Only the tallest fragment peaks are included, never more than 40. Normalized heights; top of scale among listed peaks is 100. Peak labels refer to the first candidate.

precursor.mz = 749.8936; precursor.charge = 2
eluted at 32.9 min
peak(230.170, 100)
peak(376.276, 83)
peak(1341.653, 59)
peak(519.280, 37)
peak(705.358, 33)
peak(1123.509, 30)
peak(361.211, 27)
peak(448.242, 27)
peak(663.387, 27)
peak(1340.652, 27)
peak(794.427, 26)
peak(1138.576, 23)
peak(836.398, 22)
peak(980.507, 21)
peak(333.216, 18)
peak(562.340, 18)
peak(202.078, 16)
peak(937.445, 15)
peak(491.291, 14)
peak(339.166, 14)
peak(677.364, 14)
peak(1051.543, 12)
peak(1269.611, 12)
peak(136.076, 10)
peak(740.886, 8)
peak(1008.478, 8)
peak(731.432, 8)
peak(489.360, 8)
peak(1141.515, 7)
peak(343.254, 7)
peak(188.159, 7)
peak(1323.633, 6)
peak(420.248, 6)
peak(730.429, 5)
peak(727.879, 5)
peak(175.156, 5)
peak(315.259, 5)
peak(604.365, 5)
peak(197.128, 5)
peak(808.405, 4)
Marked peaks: y1 at 376.276; y3 at 562.340; y4 at 663.387; y5 at 794.427; y6 at 980.507; y7 at 1051.543; y8 at 1138.576; b1 at 361.211; b2 at 448.242; b3 at 519.280; b4 at 705.358; b5 at 836.398; b6 at 937.445; b7 at 1008.478; b8 at 1123.509; a1 at 333.216; a2 at 420.248; a4 at 677.364; a5 at 808.405; precursor-H2O++ at 740.886; whole tag at 230.170
Putative IDs:
- (+229.16)-MSAWMTADK(+229.16) (confidence 0.99)
Modified residues: a TMT 6/10/11-plex tag on the N-terminus and a TMT 6/10/11-plex tag on K9
Formula: C60[13C]8H109N13[15N]2O18S2
Calculated mass: 1497.7726 Da
Backbone bonds with an ion: 8 of 8
Measured neutral mass: 1497.773 Da

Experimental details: The sample was sourced from Chryseobacterium sp. P567. Experimental condition: strain: WX1; material: cells; time: 24 h; medium: doxycycline degradation medium. The peptides come from proteins digested with trypsin. Note that the data were acquired on Orbitrap Exploris 480 with HCD fragmentation.